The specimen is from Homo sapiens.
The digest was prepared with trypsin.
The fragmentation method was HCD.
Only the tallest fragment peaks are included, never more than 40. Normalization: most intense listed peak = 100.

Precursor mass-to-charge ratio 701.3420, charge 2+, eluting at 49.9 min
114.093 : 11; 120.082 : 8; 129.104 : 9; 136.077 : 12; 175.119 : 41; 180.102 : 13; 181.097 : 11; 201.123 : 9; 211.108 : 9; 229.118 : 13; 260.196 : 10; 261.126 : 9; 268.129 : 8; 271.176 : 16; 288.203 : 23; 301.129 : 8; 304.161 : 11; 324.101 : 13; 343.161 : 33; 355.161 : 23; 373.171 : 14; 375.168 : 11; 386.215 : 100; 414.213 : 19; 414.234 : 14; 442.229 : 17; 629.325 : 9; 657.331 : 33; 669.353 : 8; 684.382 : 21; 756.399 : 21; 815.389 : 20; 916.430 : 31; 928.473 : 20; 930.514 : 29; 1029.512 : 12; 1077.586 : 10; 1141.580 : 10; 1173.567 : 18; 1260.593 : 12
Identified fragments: y1+ +R 175.119, y3+ +PN 386.215, y6+ +GVD 657.331, y7+ +V 756.399, y8+ +C(cam) 916.430, y9+ +L 1029.512, y11+ +GS 1173.567, y12+ +S 1260.593, b2+ +(ac)-VS 229.118, b4+ +GS 373.171, b2-H2O+ 211.108, b3-H2O+ 268.129, b4-H2O+ 355.161, a1+ 114.093, a2+ 201.123
ID: (ac)-VSGSLC(cam)VGVDPNR (0.99)
PTMs: acetylation on the N-terminus and carbamidomethylation on C6 | Chemical formula: C57H96N18O21S | Calculated monoisotopic mass: 1400.6718 Da | Mass error: -1.7 ppm | Explained intensity: 49% | From protein: Carboxypeptidase A2 (CPA2, P48052) | Position in protein: 243-255 | Taxon: Homo sapiens | Measured neutral mass: 1400.669 Da | Residues the ladder does not order: G3-S4, G8-D10, P11-N12